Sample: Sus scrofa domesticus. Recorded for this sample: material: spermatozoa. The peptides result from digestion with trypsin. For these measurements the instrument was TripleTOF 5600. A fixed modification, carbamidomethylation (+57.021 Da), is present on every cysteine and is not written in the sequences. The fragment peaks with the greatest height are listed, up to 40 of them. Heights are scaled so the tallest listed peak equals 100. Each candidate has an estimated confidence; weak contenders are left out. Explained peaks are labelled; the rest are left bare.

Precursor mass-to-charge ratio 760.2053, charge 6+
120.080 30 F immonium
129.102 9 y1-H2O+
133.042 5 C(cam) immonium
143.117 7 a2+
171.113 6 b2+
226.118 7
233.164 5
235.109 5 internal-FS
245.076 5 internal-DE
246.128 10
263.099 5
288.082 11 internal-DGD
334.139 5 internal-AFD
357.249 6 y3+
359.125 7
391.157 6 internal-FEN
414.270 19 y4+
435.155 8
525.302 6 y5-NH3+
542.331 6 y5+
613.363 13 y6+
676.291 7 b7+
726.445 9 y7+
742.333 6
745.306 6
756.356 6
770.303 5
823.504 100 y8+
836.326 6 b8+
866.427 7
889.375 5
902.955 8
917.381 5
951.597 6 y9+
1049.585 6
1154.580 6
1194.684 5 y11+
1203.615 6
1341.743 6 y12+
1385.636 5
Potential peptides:
1. VAFDGDACLFSDESDHVTKEHVFQHETLFENKPLAQGPLK (prob. 90%)
PTMs: only the fixed ones; Elemental formula: C203H303N53O65S; Error: +2.8 ppm; Bond coverage: 12 of 39; Observed mass: 4555.188 Da